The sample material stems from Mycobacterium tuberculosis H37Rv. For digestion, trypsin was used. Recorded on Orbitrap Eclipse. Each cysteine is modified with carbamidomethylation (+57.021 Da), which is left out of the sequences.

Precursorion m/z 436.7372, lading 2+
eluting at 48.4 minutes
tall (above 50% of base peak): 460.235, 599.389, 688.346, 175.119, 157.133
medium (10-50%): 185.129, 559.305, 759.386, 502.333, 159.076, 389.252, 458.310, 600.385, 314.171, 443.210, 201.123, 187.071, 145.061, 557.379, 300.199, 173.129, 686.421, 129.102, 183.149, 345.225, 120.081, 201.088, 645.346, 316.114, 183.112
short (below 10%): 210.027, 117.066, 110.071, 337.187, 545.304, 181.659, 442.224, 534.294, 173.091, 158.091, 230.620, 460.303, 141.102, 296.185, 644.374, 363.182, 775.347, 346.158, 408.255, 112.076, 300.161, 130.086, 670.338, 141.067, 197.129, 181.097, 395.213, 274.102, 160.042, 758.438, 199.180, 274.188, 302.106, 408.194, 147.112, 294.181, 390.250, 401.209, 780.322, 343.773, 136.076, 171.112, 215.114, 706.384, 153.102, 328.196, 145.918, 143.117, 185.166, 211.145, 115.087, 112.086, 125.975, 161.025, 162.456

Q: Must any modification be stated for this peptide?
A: No, none to report.

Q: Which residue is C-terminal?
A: The residue is arginine (R).

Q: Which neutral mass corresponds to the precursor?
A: 871.460 Da, obtained as 2 × (m/z − 1.00728).

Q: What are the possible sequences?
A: LAEVPMGR (confident)

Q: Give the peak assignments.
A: 112.09 [R-17 immonium], 157.13 [a2], 158.09 [y1-17], 175.12 [y1], 185.13 [b2], 215.11 [y2-17], 230.62 [y4^2], 314.17 [b3], 346.16 [y3-17], 363.18 [y3], 442.22 [y4-18], 443.21 [y4-17], 460.24 [y4], 559.31 [y5], 670.34 [y6-18], 688.35 [y6], 759.39 [y7]

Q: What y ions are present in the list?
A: y1, y3, y4, y5, y6 and y7.

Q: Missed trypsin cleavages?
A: There are none.

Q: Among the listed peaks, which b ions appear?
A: b2 and b3.